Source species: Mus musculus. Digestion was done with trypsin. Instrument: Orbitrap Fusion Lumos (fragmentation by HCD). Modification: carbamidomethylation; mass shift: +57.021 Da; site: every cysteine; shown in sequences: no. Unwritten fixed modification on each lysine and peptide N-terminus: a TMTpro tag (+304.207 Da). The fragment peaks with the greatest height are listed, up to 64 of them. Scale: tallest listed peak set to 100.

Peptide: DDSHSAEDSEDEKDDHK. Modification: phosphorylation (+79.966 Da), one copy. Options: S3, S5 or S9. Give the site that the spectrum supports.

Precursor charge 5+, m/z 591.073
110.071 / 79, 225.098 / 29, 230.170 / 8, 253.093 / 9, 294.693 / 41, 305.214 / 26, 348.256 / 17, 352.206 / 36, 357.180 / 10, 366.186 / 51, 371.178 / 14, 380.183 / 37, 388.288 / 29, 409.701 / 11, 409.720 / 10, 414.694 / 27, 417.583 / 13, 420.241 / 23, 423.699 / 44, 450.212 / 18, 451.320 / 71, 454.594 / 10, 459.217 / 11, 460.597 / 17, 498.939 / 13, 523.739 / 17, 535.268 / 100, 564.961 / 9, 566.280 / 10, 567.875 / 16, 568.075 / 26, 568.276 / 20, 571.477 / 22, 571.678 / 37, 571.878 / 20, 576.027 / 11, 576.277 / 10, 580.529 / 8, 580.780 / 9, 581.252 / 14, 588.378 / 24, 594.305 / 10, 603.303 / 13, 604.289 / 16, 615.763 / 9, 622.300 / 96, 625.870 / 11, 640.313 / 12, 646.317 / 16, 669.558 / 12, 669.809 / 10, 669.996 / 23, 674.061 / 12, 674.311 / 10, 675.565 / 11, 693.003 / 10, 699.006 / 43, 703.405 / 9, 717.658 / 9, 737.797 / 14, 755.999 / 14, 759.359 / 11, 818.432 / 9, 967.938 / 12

S9 is the site: DDSHSAEDS[+79.9663]EDEKDDHK. The site that agrees with b5(2+) at 423.699, b7(2+) at 523.739 and b8(2+) at 581.252 is S9 and not S5. The observation of b4(2+) at 380.183, b5(2+) at 423.699 and b3 at 622.300 is consistent with S9 and inconsistent with S3.

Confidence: high, 95%
Peak labels: 110.071 [imm(H)] | 225.098 [int SH] | 253.093 [int DH] | 294.693 [y2(2+)] | 305.214 [intact tag] | 352.206 [y3(2+)] | 371.178 [b4-H2O(2+)] | 380.183 [b4(2+)] | 409.720 [y4(2+)] | 414.694 [b5-H2O(2+)] | 417.583 [y5(3+)] | 420.241 [b1] | 423.699 [b5(2+)] | 450.212 [b6-H2O(2+)] | 451.320 [y1] | 459.217 [b6(2+)] | 460.597 [y6(3+)] | 498.939 [y7(3+)] | 523.739 [b7(2+)] | 535.268 [b2] | 571.477 [precursor-H3PO4(5+)] | 571.678 [precursor-H3PO4(5+) iso1] | 571.878 [precursor-H3PO4(5+) iso2] | 581.252 [b8(2+)] | 588.378 [y2] | 594.305 [a3] | 604.289 [b3-H2O] | 615.763 [b9-H3PO4(2+)] | 622.300 [b3] | 625.870 [y5(2+)] | 703.405 [y3] | 737.797 [b11-H3PO4(2+)] | 759.359 [b4] | 818.432 [y4]